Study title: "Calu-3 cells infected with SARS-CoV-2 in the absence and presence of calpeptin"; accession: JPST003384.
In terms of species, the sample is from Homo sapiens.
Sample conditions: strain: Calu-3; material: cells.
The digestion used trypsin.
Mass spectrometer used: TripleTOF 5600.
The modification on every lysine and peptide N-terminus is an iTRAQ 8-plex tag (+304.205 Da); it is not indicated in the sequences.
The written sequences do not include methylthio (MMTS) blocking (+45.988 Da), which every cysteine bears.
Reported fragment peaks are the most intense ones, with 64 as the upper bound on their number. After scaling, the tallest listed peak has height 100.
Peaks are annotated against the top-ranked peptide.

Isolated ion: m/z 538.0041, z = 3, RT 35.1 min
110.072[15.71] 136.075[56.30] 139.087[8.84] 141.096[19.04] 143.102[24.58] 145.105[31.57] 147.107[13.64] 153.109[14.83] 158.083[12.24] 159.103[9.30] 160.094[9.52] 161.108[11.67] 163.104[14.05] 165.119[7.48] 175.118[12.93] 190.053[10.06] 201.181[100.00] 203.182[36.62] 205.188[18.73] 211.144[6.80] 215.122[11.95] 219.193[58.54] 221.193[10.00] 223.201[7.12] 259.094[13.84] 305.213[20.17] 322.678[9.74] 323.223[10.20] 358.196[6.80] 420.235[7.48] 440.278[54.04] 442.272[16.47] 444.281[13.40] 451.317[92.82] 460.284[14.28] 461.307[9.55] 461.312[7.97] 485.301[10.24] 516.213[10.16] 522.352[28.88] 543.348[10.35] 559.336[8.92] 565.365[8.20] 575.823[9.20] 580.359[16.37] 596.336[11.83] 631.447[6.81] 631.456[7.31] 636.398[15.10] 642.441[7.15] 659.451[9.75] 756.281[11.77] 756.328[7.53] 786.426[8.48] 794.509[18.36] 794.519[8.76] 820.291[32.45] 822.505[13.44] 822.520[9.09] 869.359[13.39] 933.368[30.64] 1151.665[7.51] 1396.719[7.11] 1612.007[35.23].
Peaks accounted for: Y immonium = 136.075, cleaved tag = 305.213, y1 = 451.317, b5 2+ = 460.284, b1 = 461.312, b2-NH3 = 543.348, y2 = 580.359, a3 = 631.456, b3 = 659.451, a4 = 794.519, b4 = 822.520, prec = 1612.007
Rank 1: RVVYPLEK
Certainty: 99%
Other candidates: none in contention
Modified residues: only the fixed ones
Formula: C61[13C]14H126N18[15N]2O18
Protein's organism: Homo sapiens
Residues the ladder does not order: none